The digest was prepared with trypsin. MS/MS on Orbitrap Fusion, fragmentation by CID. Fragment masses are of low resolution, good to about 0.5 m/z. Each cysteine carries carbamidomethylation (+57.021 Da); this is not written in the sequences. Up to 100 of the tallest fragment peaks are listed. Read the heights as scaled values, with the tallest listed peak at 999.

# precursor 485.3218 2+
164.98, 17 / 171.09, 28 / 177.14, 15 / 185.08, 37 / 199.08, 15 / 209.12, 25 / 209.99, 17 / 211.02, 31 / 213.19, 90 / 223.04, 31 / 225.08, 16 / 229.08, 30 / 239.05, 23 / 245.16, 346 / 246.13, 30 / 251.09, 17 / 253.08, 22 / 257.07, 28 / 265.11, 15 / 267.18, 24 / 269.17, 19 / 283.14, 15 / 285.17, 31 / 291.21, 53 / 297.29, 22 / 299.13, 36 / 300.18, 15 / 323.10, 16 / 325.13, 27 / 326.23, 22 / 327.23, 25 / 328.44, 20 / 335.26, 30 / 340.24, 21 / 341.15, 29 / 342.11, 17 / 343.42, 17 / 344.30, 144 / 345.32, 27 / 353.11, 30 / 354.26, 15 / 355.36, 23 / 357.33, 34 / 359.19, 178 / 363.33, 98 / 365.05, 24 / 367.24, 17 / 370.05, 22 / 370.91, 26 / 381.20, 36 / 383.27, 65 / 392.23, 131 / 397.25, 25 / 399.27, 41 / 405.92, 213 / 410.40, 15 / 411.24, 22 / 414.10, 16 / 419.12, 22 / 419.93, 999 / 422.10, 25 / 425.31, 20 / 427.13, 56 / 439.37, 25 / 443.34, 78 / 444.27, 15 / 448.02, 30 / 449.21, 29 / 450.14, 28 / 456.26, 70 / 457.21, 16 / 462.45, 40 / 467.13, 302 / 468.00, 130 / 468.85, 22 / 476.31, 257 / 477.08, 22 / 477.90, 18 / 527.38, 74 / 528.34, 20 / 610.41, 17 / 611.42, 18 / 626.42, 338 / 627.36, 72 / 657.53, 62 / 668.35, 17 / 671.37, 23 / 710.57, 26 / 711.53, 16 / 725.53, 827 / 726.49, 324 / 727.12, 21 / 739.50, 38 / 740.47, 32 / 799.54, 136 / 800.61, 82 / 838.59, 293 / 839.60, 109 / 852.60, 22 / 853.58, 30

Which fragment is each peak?
171.09 [b2], 245.16 [y2], 344.30 [y3], 363.33 [b7(2+)], 397.25 [b4-NH3], 419.93 [b8(2+)], 443.34 [y4], 444.27 [y4 M+1], 476.31 [p-H2O(2+)], 527.38 [b5], 528.34 [b5 M+1], 626.42 [b6], 627.36 [b6 M+1], 671.37 [y6], 725.53 [b7], 726.49 [b7 M+1], 799.54 [y7], 800.61 [y7 M+1], 838.59 [b8], 839.60 [b8 M+1]

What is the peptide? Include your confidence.
  AVKDLVVLL (confident)

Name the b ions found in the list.
b2, b5, b6, b7 and b8.